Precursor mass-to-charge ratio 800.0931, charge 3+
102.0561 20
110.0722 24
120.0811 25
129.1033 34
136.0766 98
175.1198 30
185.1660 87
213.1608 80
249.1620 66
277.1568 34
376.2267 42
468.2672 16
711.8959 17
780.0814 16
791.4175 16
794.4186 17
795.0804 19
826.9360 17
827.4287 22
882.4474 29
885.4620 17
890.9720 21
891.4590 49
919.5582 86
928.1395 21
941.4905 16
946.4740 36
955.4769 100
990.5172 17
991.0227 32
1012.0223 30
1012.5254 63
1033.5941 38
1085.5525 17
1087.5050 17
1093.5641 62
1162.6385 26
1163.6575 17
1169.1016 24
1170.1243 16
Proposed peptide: VLYIEQDDFLENPPKKFFR (confidence 0.99)
Species: Acididesulfobacillus acetoxydans
Peak annotations:
102.0561 20 imm(E)
110.0722 24 unassigned
120.0811 25 imm(F)
129.1033 34 unassigned
136.0766 98 imm(Y)
175.1198 30 y1
185.1660 87 a2
213.1608 80 b2
249.1620 66 LY-CO internal
277.1568 34 LY internal
376.2267 42 b3
468.2672 16 unassigned
711.8959 17 y11++
780.0814 16 unassigned
791.4175 16 unassigned
794.4186 17 prec-NH3+++
795.0804 19 unassigned
826.9360 17 y13++
827.4287 22 unassigned
882.4474 29 y14-NH3++
885.4620 17 unassigned
890.9720 21 y14++
891.4590 49 unassigned
919.5582 86 y7
928.1395 21 unassigned
941.4905 16 unassigned
946.4740 36 y15-H2O++
955.4769 100 y15++
990.5172 17 unassigned
991.0227 32 unassigned
1012.0223 30 y16++
1012.5254 63 y16++ isotope
1033.5941 38 y8
1085.5525 17 unassigned
1087.5050 17 unassigned
1093.5641 62 y17++
1162.6385 26 y9
1163.6575 17 unassigned
1169.1016 24 unassigned
1170.1243 16 unassigned

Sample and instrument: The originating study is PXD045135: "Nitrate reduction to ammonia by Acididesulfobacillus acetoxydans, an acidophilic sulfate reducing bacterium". Species sampled: Acididesulfobacillus acetoxydans. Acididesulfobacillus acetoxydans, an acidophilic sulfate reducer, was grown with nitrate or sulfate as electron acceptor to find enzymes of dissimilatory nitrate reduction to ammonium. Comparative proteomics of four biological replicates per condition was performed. Recorded for this sample: strain: DSM 29876; material: cells; medium: anoxic basal medium with glycerol and yeast extract; time: mid-exponential phase; treatment: nitrate as electron acceptor (20 mM nitrate). Digestion: trypsin. Spectra were acquired by HCD fragmentation; the instrument was Orbitrap Exploris 480.